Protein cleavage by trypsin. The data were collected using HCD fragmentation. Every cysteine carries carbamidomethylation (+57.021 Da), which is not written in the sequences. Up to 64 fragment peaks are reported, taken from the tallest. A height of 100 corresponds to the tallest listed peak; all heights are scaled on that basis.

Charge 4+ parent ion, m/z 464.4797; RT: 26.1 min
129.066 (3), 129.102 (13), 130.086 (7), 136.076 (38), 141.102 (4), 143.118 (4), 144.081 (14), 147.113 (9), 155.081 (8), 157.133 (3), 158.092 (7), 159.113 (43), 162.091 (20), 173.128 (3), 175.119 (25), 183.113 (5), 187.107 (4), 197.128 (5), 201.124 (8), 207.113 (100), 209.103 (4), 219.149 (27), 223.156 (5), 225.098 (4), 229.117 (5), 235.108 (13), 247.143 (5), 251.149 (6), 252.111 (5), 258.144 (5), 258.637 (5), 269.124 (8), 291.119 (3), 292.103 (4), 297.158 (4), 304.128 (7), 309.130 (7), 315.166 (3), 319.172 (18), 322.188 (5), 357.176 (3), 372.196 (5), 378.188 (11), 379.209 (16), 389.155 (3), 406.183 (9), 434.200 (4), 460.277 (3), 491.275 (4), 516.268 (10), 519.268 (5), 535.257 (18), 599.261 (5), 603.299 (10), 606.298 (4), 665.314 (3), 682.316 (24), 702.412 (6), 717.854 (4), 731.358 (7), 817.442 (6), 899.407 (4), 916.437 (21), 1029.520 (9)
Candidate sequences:
1. SFSVPGNHLGQQSHGFR [0.99]
Modifications: none
Elemental formula: C81H119N27O24
Precursor mass error: -1.3 ppm
Share of listed intensity explained: 42%
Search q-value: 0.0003
Order not fixed by the main ion series: S1-F2, S3-V4, P5-H8, G10-Q11
Peak labels: 175.119 [y_1] | 322.188 [y_2] | 379.209 [y_3] | 516.268 [y_4] | 258.637 [y_4++] | 603.299 [y_5] | 731.358 [y_6] | 916.437 [y_8] | 1029.520 [y_9] | 717.854 [y_13++] | 235.108 [b_2] | 158.092 [y_1-NH3] | 357.176 [y_6-H2O++] | 899.407 [y_8-NH3] | 304.128 [b_3-H2O] | 207.113 [a_2] | 269.124 [PGN internal] | 309.130 [GNH internal] | 406.183 [PGNH internal] | 519.268 [PGNHL internal]